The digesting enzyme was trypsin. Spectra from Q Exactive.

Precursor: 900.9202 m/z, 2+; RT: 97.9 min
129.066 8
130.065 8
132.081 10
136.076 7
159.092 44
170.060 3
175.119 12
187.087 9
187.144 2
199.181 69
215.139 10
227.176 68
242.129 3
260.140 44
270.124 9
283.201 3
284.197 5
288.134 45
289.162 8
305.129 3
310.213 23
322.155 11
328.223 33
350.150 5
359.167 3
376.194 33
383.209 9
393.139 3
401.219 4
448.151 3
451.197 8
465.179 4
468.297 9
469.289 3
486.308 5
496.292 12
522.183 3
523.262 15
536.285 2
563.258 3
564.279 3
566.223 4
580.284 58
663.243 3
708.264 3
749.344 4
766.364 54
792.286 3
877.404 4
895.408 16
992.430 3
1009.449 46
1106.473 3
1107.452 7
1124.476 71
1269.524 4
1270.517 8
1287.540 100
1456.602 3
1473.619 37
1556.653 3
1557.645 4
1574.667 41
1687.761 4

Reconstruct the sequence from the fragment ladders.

Precursor neutral mass is 1799.826 Da (m/z 900.9202, charge state 2+).

y series read C-terminus first; origin at water plus a proton (19.018):
y1 175.119: +156.101 = R
y2 289.162: +114.043 = N
y3 376.194: +87.032 = S
y4 523.262: +147.068 = F
y5 580.284: +57.022 = G
y6 766.364: +186.080 = W
y7 895.408: +129.044 = E
y8 1009.449: +114.041 = N
y9 1124.476: +115.027 = D
y10 1287.540: +163.064 = Y
y11 1473.619: +186.079 = W
y12 1574.667: +101.048 = T
y13 1687.761: +113.094 = L/I
Spacing between the final y ion and MH+: 113.07 = L/I

Start at 1.007 (a proton) and follow the b series from the N-terminus:
b2 227.176: +226.169 = a mass that would fit L/I + L/I
b3 328.223: +101.047 = T

The peptide in the match is ILTWYDNEWGFSNR, at 1799.827 Da by calculation. These steps cannot tell L from I.

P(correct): 99%
Fragment annotation: Imm-Y 136.076, Imm-W 159.092, y1 175.119, internal LT-CO 187.144, a2 199.181, internal LT 215.139, b2 227.176, internal TW-CO 260.140, internal TW-H2O 270.124, internal TW 288.134, y2 289.162, b3-H2O 310.213, internal WY-CO 322.155, b3 328.223, internal WY 350.150, y3-NH3 359.167, y3 376.194, internal LTW-H2O 383.209, internal YDN 393.139, internal LTW 401.219, internal TWY 451.197, internal WYD 465.179, b4-H2O 496.292, internal YDNE 522.183, y4 523.262, y5-NH3 563.258, internal LTWY 564.279, internal TWYD 566.223, y5 580.284, y6-NH3 749.344, y6 766.364, y7-H2O 877.404, y7 895.408, y8-NH3 992.430, y8 1009.449, y9-H2O 1106.473, y9-NH3 1107.452, y9 1124.476, y10-H2O 1269.524, y10-NH3 1270.517, y10 1287.540, y11-NH3 1456.602, y11 1473.619, y12-H2O 1556.653, y12-NH3 1557.645, y12 1574.667, y13 1687.761